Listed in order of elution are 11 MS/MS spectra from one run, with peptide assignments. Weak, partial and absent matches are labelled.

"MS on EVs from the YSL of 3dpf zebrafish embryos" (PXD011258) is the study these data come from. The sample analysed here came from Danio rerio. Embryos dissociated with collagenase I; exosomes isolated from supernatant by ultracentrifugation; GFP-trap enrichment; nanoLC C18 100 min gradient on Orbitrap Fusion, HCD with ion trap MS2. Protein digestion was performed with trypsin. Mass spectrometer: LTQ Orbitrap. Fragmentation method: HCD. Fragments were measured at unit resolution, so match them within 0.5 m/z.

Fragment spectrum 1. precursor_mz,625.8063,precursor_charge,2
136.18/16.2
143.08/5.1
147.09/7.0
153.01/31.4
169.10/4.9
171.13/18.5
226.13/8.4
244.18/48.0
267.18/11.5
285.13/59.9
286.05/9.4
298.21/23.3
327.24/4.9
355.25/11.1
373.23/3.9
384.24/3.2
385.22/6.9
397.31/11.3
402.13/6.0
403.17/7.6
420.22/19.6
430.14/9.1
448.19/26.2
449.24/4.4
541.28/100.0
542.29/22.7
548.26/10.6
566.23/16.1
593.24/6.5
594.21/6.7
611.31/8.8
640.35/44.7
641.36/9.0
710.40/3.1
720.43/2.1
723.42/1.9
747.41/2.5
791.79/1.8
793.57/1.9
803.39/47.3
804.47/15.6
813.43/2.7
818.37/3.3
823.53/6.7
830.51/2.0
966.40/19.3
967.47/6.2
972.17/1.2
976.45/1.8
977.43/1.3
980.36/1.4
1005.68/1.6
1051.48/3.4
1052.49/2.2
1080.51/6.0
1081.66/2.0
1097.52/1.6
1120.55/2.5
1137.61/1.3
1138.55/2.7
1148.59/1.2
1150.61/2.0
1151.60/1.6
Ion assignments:
147.09,y1
244.18,y2
373.23,y3
541.28,y5
640.35,y6
803.39,y7
402.13,y7++
966.40,y8
1080.51,y9
171.13,b2
285.13,b3
448.19,b4
611.31,b5
710.40,b6
226.13,y2-H2O
355.25,y3-H2O
1120.55,y10-NH3
153.01,b2-H2O
267.18,b3-H2O
430.14,b4-H2O
593.24,b5-H2O
594.21,b5-NH3
143.08,a2
420.22,a4
136.18,Imm-Y
449.24,b4 13C
542.29,y5 13C
641.36,y6 13C
804.47,y7 13C
967.47,y8 13C
1081.66,y9 13C
Potential peptides: {"(ac)-AGNYYVPAEPK": 0.65, "something else": 0.35}

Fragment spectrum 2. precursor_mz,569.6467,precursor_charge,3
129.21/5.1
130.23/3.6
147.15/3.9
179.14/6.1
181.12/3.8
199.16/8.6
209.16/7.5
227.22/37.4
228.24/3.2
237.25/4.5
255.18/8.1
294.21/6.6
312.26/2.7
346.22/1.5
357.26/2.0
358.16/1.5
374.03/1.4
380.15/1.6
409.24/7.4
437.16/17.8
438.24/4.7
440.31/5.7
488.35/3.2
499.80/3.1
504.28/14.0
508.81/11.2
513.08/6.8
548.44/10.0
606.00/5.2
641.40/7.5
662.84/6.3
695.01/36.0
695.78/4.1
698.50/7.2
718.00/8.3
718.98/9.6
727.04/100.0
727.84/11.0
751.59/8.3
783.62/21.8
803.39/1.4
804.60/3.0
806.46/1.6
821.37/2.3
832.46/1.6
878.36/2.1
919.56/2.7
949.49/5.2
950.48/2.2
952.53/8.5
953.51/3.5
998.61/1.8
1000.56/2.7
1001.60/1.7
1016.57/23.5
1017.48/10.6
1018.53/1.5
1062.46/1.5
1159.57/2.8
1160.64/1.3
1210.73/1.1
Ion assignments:
147.15,y1
504.28,y4
832.46,y7
919.56,y8
1016.57,y9
508.81,y9++
1210.73,y11
606.00,y11++
641.40,y12++
727.04,y14++
783.62,y15++
255.18,b2
312.26,b3
129.21,y1-H2O
499.80,y9-H2O++
718.00,y14-H2O++
237.25,b2-H2O
409.24,b4-NH3
227.22,a2
1017.48,y9 13C
Potential peptides: {"(ac)-VLGNAGHPSSLKPIM(ox)K": 0.80, "something else": 0.20}

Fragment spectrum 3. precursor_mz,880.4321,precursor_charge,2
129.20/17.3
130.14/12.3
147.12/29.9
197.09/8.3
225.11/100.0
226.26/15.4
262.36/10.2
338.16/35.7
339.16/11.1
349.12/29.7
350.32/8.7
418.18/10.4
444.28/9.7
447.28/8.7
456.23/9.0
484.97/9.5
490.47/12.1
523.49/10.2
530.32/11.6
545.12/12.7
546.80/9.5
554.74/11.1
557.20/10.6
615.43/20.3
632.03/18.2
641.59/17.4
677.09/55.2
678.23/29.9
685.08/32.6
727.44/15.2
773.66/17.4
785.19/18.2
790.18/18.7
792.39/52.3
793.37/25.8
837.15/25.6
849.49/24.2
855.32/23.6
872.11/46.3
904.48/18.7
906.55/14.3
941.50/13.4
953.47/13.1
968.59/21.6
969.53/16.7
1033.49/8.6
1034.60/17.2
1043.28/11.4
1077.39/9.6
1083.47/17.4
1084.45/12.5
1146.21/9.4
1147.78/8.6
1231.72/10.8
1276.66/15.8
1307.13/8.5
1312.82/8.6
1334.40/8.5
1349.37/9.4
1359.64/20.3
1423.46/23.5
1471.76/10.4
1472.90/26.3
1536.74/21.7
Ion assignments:
147.12,y1
349.12,y3
792.39,y8
1033.49,y10
837.15,y15++
225.11,b2
338.16,b3
727.44,b6
855.32,b7
968.59,b8
1083.47,b9
197.09,a2
444.28,y4-H2O or y9-H2O++
350.32,y3 13C
793.37,y8 13C
969.53,b8 13C
1084.45,b9 13C
Potential peptides: {"SHLM(ox)EIQLN(deam)GGTISDK": 0.98}
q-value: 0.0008
Protein match: Large ribosomal subunit protein uL3 (rpl3, Q6Q418)

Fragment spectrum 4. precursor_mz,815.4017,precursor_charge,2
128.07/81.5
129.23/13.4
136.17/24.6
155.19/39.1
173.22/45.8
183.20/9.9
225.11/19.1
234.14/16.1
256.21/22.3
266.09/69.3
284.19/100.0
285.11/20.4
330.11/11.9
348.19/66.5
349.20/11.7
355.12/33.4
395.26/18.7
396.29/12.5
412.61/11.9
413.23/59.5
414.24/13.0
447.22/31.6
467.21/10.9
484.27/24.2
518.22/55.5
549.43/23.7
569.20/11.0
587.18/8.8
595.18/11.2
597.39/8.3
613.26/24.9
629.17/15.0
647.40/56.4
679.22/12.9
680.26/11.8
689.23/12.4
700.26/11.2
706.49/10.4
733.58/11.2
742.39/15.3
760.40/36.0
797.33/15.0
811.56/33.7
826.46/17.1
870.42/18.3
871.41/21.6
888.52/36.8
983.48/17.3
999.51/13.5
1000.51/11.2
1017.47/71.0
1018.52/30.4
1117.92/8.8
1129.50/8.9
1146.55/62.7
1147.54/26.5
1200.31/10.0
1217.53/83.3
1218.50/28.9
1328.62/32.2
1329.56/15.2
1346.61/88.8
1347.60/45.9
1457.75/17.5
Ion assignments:
234.14,y2
348.19,y3
447.22,y4
518.22,y5
647.40,y6
760.40,y7
888.52,y8
1017.47,y9
1146.55,y10
1217.53,y11
1346.61,y12
284.19,b2
413.23,b3
484.27,b4
613.26,b5
983.48,b8
330.11,y3-H2O
871.41,y8-NH3
999.51,y9-H2O
1129.50,y10-NH3
1457.75,y13-NH3
266.09,b2-H2O
395.26,b3-H2O
467.21,b4-NH3
595.18,b5-H2O
128.07,a1
256.21,a2
742.39,b6 or y7-H2O
870.42,b7 or y8-H2O
414.24,b3 13C
1018.52,y9 13C
1147.54,y10 13C
1218.50,y11 13C
1347.60,y12 13C
Potential peptides: {"(ac)-LQEAEEQIEAVNSK": 0.65, "something else": 0.35}

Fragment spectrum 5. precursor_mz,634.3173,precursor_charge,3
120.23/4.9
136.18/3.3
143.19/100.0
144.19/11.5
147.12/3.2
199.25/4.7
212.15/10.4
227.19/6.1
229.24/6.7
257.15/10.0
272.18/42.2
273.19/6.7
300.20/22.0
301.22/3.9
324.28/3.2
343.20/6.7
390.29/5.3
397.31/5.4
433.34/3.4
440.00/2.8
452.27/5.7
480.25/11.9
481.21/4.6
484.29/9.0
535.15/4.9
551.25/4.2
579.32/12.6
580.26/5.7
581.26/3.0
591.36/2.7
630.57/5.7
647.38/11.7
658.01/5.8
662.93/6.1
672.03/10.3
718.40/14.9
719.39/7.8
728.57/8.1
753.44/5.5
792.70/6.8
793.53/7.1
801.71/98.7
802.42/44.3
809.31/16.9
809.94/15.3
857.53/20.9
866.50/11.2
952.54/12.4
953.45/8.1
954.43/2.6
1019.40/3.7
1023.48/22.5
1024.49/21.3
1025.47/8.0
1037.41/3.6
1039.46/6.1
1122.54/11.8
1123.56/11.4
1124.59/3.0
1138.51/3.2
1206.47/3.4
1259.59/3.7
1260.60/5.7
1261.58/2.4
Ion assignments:
147.12,y1
484.29,y4
647.38,y5
324.28,y5++
718.40,y6
433.34,y7++
952.54,y8
1023.48,y9
1122.54,y10
1259.59,y11
630.57,y11++
801.71,y14++
300.20,b2
390.29,b6++
143.19,a1
272.18,a2
120.23,Imm-F
136.18,Imm-Y
719.39,y6 13C
953.45,y8 13C
Potential peptides: {"(cam)-IEPNMHVASFAYSHIK": 0.60, "IE(cam)PNMHVASFAYSHIK": 0.10, "something else": 0.30}
Too few site-determining ions to place the modification firmly.

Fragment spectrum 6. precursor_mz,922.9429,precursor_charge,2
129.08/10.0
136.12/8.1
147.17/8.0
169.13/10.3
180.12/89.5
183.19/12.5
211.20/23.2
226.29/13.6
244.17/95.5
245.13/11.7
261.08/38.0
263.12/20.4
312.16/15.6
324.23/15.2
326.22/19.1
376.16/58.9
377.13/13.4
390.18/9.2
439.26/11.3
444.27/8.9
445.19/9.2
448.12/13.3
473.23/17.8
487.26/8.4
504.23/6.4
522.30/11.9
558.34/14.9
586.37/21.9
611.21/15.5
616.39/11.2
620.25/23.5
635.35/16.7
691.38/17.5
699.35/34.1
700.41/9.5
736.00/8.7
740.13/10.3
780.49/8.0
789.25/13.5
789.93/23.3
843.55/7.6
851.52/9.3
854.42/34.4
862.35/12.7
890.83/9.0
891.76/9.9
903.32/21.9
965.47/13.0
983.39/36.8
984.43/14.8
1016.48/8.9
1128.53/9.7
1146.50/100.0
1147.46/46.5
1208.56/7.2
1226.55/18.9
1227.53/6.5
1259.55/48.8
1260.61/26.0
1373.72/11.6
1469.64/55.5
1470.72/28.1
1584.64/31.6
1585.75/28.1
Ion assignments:
147.17,y1
244.17,y2
620.25,y5
691.38,y6
854.42,y7
983.39,y8
1146.50,y9
1259.55,y10
1469.64,y12
1584.64,y13
261.08,b2
376.16,b3
473.23,b4
586.37,b5
699.35,b6
862.35,b7
129.08,y1-H2O
444.27,y3-H2O
965.47,y8-H2O
1128.53,y9-H2O
1208.56,b10-NH3
558.34,a5
445.19,a4 or y3-NH3
136.12,Imm-Y
377.13,b3 13C
700.41,b6 13C
984.43,y8 13C
1147.46,y9 13C
1260.61,y10 13C
1470.72,y12 13C
1585.75,y13 13C
Potential peptides: {"LM(ox)DPLLYEYAGTW(diox)PK": 0.90}
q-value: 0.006

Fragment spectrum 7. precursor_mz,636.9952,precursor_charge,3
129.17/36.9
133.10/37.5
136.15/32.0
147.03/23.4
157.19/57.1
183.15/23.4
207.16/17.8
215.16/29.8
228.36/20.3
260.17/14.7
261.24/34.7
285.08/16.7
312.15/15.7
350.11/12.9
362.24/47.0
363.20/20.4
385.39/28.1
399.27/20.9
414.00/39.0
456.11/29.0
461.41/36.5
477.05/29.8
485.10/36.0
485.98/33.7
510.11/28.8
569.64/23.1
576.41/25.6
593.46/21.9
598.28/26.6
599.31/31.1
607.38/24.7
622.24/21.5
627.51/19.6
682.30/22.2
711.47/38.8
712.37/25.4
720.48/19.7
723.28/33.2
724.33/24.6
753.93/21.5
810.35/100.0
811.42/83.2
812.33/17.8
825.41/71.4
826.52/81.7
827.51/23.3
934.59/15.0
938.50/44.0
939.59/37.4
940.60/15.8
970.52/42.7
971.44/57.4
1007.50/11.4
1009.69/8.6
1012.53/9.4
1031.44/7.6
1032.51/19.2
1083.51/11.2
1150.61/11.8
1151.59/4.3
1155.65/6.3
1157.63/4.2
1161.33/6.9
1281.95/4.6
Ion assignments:
147.03,y1
261.24,y2
362.24,y3
461.41,y4
576.41,y5
723.28,y6
810.35,y7
970.52,y8
1083.51,y9
599.31,y10++
485.10,b4
598.28,b5
711.47,b6
825.41,b7
938.50,b8
593.46,b10++
129.17,y1-H2O
157.19,a2
1157.63,a10
136.15,Imm-Y
Potential peptides: {"AIYHILNLC(cam)SFDVTNK with an M+1 precursor": 0.99}
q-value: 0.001

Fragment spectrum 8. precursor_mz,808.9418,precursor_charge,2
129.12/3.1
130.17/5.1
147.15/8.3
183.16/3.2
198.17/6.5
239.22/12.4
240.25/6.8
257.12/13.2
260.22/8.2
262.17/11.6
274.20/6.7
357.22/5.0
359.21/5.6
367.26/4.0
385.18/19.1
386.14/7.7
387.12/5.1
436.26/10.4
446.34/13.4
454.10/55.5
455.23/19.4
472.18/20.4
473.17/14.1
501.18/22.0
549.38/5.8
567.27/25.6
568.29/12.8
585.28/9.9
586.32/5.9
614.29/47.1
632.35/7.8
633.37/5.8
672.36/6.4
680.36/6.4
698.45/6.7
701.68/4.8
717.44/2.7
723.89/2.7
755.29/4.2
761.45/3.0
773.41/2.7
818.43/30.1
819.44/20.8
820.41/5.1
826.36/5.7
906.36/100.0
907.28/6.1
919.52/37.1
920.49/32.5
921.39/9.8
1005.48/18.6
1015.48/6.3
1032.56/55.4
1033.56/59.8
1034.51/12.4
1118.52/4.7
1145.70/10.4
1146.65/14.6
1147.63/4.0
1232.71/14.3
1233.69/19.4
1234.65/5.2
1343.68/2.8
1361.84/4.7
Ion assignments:
147.15,y1
260.22,y2
359.21,y3
446.34,y4
632.35,y6
761.45,y7
818.43,y8
919.52,y9
1032.56,y10
1145.70,y11
1232.71,y12
257.12,b2
385.18,b3
472.18,b4
585.28,b5
698.45,b6
129.12,y1-H2O
130.17,y1-NH3
1015.48,y10-NH3
1343.68,y13-NH3
239.22,b2-H2O
367.26,b3-H2O
454.10,b4-H2O
567.27,b5-H2O
680.36,b6-H2O
357.22,a3
Potential peptides: {"(ac)-VDQSILTGESVSVLK": 0.40, "(ac)-VDQSILTGESVSVIK": 0.40, "something else": 0.20}
Leucine and isoleucine cannot be told apart here.

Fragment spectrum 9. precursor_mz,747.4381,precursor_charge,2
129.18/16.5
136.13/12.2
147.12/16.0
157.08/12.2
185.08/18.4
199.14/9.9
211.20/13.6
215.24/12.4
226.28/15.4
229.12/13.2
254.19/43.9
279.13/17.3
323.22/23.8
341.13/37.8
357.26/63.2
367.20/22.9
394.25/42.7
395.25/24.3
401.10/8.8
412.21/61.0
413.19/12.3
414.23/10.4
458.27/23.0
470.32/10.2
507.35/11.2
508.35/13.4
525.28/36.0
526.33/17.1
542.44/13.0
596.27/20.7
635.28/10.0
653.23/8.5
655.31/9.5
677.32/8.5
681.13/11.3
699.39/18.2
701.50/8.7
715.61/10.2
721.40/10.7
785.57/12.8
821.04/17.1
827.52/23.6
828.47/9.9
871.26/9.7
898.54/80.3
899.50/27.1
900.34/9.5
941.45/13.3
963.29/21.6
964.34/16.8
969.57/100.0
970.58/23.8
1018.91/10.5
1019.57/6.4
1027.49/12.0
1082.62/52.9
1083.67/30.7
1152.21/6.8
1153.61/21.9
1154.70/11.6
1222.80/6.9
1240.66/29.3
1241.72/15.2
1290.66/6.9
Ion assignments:
147.12,y1
357.26,y3
458.27,y4
699.39,y6
827.52,y7
898.54,y8
969.57,y9
1082.62,y10
1153.61,y11
1240.66,y12
254.19,b2
341.13,b3
412.21,b4
525.28,b5
596.27,b6
1222.80,y12-H2O
323.22,b3-H2O
394.25,b4-H2O
507.35,b5-H2O
508.35,b5-NH3
1019.57,b10-NH3
413.19,b4 13C
526.33,b5 13C
828.47,y7 13C
899.50,y8 13C
970.58,y9 13C
1083.67,y10 13C
1154.70,y11 13C
1241.72,y12 13C
Potential peptides: {"(+26)-LNSALAAQLQTPIK": 0.85, "something else": 0.15}
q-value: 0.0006
Protein match: Vitellogenin 2 (vtg2, Q1MTC4)

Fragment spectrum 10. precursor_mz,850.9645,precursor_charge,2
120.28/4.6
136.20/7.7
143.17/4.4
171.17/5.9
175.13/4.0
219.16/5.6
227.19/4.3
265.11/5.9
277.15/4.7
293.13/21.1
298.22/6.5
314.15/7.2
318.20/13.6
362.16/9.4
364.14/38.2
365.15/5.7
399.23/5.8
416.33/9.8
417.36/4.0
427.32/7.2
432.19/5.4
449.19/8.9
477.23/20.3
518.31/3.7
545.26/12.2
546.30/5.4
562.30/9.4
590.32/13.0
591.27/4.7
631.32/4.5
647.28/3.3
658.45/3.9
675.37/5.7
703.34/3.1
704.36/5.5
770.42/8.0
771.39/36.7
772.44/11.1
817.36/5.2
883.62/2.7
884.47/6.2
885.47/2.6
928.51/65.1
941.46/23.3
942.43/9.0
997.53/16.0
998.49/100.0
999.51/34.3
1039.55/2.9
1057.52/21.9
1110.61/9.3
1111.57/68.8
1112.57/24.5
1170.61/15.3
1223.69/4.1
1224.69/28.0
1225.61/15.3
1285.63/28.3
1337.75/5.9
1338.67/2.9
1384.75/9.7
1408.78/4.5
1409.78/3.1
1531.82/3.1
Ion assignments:
175.13,y1
416.33,y4
545.26,y5
771.39,y7
884.47,y8
941.46,y9
998.49,y10
1111.57,y11
1224.69,y12
1337.75,y13
1408.78,y14
293.13,b2
364.14,b3
477.23,b4
590.32,b5
703.34,b6
817.36,b8
1285.63,b12
399.23,y4-NH3
265.11,a2
449.19,a4
562.30,a5
675.37,a6
365.15,b3 13C
546.30,y5 13C
591.27,b5 13C
772.44,y7 13C
885.47,y8 13C
942.43,y9 13C
999.51,y10 13C
1112.57,y11 13C
1225.61,y12 13C
1338.67,y13 13C
1409.78,y14 13C
Potential peptides: {"YEALLLGGLPQ(deam)EGLAR": 0.95}
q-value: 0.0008

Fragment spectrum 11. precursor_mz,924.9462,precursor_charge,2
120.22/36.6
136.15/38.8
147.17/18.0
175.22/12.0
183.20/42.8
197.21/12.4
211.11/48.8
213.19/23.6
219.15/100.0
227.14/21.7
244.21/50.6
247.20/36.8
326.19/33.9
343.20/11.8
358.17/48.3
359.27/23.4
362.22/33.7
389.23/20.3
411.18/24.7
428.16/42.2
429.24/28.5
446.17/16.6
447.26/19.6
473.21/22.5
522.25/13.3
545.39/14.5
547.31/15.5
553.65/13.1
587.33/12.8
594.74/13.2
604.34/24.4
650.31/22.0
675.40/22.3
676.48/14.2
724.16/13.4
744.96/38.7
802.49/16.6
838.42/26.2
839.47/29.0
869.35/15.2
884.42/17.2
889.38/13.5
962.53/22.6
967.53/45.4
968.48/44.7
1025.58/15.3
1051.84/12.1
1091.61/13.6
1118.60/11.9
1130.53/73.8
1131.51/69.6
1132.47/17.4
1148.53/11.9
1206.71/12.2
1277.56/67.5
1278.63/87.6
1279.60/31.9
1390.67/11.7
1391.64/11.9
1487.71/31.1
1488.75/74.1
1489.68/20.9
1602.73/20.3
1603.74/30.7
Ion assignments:
147.17,y1
244.21,y2
446.17,y3
547.31,y4
604.34,y5
675.40,y6
838.42,y7
967.53,y8
1130.53,y9
1277.56,y10
1390.67,y11
1487.71,y12
1602.73,y13
247.20,b2
362.22,b3
227.14,y2-NH3
428.16,y3-H2O
587.33,y5-NH3
219.15,a2
136.15,Imm-Y
1391.64,y11 13C
Potential peptides: {"FVDPLFYEYAGTW(ox)PK": 0.75, "something else": 0.25}